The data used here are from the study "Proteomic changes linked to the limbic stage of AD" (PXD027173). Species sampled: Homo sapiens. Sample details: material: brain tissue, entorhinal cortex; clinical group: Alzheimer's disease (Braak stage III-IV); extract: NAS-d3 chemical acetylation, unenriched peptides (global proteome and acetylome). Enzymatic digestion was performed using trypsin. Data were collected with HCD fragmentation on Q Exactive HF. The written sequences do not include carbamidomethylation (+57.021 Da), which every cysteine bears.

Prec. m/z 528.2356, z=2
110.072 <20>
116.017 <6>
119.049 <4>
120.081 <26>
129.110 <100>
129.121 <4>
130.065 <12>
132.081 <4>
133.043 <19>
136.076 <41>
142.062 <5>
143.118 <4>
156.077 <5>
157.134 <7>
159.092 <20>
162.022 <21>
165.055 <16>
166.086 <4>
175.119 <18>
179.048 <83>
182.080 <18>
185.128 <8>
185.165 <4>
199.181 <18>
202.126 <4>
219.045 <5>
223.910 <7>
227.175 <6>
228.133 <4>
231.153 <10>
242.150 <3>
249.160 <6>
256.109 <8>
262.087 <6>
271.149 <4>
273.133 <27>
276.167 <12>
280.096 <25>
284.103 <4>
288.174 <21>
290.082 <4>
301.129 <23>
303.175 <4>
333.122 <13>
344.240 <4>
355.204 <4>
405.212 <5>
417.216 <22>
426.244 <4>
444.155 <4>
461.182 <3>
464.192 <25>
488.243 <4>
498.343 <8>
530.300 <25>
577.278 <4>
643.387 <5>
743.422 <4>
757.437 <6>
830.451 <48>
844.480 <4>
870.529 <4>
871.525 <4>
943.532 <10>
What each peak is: 179.048 [y1+], 280.096 [y2+], 301.129 [b2+], 464.192 [b3+], 577.278 [b4+], 262.087 [y2-H2O+], 333.122 [y3-H2O+], 461.182 [y4-H2O+], 284.103 [b2-NH3+], 273.133 [a2+], 405.212 [int(YIQ)], 133.043 [imm. C(cam)], 136.076 [imm. Y], 159.092 [imm. W]
First choice: NWYIQATC, probability 98%
Modifications: only the fixed ones; Elemental formula: C47H66N12O14S; Precursor error: +2.3 ppm; Explained intensity: 35%; Precursor neutral mass: 1054.457 Da; Specificity: one end was not made by the enzyme